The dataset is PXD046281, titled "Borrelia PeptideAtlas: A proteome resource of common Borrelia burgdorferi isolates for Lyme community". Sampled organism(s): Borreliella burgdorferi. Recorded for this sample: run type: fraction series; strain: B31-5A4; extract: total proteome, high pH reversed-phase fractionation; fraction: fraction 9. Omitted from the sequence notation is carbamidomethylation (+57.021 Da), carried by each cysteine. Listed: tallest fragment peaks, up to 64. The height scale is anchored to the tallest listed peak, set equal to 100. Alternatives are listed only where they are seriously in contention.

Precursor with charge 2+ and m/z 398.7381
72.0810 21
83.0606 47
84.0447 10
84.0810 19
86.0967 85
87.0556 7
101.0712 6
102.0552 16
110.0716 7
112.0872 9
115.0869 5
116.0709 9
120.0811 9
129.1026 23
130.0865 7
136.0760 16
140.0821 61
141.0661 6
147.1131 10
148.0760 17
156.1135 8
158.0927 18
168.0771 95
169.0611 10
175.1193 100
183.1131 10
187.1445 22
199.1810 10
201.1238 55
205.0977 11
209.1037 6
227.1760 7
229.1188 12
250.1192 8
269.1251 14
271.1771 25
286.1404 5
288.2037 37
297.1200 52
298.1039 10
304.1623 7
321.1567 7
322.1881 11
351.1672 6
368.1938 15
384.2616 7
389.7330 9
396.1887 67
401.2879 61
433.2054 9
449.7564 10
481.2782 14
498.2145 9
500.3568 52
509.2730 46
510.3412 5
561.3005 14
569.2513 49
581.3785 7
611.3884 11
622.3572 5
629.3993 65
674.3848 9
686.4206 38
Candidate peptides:
#1 [Glu->pyro-Glu]-EGVQLLR (moderate, 65%)
#2 [Glu->pyro-Glu]-EGQVLLR (very weak, 35%)
The peaks leave doubt about the order of one residue pair.
Neutral mass: 795.462 Da
What each peak is (first sequence):
  175.1193 y1
  288.2037 y2
  401.2879 y3
  169.0611 b2
  396.1887 b4
  509.2730 b5
  622.3572 b6
  158.0927 y1-NH3
  271.1771 y2-NH3
  384.2616 y3-NH3
  611.3884 y5-NH3
  250.1192 b3-H2O
  84.0447 a1
  141.0661 a2
  368.1938 a4
  481.2782 a5
  389.7330 parent-H2O(2+)
  72.0810 immonium V
  86.0967 immonium L/I
  101.0712 immonium Q
  102.0552 immonium E
  112.0872 immonium R-NH3